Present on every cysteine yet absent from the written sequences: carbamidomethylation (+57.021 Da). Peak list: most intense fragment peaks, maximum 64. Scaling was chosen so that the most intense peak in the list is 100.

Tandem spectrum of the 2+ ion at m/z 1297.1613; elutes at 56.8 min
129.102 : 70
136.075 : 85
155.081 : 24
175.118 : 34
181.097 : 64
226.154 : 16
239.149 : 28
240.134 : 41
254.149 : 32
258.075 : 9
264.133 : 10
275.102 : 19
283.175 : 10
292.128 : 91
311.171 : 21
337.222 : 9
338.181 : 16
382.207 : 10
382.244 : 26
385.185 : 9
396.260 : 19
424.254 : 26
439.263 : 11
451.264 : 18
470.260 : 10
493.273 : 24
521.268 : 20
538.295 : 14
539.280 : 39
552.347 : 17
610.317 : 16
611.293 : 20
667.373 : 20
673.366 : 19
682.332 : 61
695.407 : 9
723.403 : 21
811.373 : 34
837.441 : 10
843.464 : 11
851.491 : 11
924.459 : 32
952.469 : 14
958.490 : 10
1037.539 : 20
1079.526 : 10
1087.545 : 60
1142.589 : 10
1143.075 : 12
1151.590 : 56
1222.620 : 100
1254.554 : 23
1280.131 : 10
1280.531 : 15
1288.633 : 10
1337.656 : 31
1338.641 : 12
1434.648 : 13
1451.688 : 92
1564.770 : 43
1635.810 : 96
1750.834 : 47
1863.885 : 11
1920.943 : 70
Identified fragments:
136.075: immonium Y
155.081: int PG
175.118: y1
226.154: int KP
254.149: int PGV
264.133: a2
275.102: b2-NH3
283.175: int KPG
292.128: b2
311.171: int PGVG
338.181: y2
382.244: int KPGV
424.254: int PGVGL
451.264: y3
470.260: int NLLE
539.280: int PGVGLD
611.293: y4
673.366: b6
682.332: y5
811.373: y6
843.464: b8
924.459: y7
952.469: y17-NH3++
958.490: b9
1037.539: y8
1087.545: y20++
1142.589: y21-H2O++
1143.075: y21-NH3++
1151.590: y9
1222.620: y10
1288.633: parent-NH3++
1337.656: y11
1451.688: y12
1564.770: y13
1635.810: y14
1750.834: y15
1920.943: y17
Top hit: YQKPGVGLDAINDANLLEACIYR, probability 0.99
Molecular formula: C114H181N31O36S | Calculated monoisotopic mass: 2592.3006 Da | Protein match: Farnesyl pyrophosphate synthase (FDPS, P14324) | Position in protein: 185-207 | Species: Homo sapiens

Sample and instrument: Material from Homo sapiens was analysed. Conditions of this sample: clinical group: histologically normal; time: fetal; material: testis; extract: basic reversed-phase peptide fractionation; method: basic reversed-phase fractionation, LTQ Orbitrap Elite; fraction: 29. Ions fragmented via HCD.